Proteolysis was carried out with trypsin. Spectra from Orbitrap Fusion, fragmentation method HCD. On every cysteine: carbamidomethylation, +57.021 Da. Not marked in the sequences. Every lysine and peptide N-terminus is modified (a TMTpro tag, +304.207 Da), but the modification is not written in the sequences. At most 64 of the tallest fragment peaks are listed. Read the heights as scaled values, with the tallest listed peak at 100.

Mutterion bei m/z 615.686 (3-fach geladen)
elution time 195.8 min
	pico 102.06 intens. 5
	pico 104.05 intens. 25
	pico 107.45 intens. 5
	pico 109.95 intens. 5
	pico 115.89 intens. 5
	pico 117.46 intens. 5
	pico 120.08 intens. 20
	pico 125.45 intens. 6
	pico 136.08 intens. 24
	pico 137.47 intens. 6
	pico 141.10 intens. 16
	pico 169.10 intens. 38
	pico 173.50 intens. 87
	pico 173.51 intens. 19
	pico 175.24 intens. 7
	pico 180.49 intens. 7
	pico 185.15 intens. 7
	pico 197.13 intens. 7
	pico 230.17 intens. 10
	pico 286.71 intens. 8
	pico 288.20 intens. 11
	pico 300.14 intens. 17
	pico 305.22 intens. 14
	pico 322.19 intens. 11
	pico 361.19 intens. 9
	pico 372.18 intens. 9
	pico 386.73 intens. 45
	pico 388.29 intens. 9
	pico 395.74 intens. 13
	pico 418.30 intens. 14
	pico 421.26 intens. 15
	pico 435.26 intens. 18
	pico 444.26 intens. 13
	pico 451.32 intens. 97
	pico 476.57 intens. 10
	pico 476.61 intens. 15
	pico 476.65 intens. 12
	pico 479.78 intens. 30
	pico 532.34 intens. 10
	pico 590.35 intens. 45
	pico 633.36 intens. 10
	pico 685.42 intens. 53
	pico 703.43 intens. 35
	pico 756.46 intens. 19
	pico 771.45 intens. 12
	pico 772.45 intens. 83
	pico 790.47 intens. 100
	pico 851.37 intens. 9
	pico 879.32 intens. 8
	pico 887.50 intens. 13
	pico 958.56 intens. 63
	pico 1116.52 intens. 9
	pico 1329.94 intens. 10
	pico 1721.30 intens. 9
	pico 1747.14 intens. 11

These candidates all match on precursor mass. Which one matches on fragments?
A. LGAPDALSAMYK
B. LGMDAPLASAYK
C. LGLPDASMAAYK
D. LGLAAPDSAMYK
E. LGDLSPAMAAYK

Answer: E
b and y ions matched in the spectrum: 2 for A, 5 for B, 6 for C, 2 for D and 8 for E.

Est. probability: 99%
What each peak is: 104.05 -> immonium M, 136.08 -> immonium Y, 141.10 -> internal PA-28, 169.10 -> internal PA, 300.14 -> internal PAM, 305.22 -> intact tag, 418.30 -> b1, 451.32 -> y1, 590.35 -> b3, 685.42 -> y3, 703.43 -> b4, 756.46 -> y4, 772.45 -> b5-18, 790.47 -> b5, 958.56 -> b7